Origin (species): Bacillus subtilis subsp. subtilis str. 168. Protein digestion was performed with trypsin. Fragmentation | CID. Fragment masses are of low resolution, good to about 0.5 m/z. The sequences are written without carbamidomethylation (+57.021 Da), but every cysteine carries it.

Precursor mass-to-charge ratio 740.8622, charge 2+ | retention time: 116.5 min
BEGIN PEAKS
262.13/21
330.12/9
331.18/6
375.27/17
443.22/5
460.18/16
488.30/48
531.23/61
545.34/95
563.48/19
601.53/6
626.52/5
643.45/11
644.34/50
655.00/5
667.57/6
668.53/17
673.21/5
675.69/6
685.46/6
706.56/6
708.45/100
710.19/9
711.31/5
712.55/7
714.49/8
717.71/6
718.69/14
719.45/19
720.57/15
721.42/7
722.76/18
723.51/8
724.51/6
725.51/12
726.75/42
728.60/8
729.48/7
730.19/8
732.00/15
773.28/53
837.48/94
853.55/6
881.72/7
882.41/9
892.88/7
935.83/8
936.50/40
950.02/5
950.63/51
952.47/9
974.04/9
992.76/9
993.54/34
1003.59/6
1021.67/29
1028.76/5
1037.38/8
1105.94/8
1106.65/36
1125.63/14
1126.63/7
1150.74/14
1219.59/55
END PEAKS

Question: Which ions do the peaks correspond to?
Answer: {"y(2)": 262.13, "y(3)": 375.27, "y(4)": 488.30, "y(5)": 545.34, "y(6)": 708.45, "y(7)": 837.48, "y(8)": 950.63, "y(9)": 1021.67, "y(10)": 1150.74, "b(4)": 460.18, "b(5)": 531.23, "b(6)": 644.34, "b(7)": 773.28, "b(8)": 936.50, "b(9)": 993.54, "b(10)": 1106.65, "b(11)": 1219.59, "y(9)-H2O": 1003.59, "b(4)-NH3": 443.22, "b(6)-H2O": 626.52, "parent-H2O++": 732.00}

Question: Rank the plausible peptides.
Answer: [+43.0058]-SAEEALEYGLIDK
Certainty: highly likely

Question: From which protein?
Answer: ATP-dependent Clp protease proteolytic subunit (clpP, P80244), residues 176 to 188.

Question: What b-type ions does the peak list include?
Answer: b4, b5, b6, b7, b8, b9, b10 and b11.

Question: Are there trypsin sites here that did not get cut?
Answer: There are none.

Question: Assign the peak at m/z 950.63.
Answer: m/z 950.63, ion y(8), the last 8 residues (LEYGLIDK), charge 1+.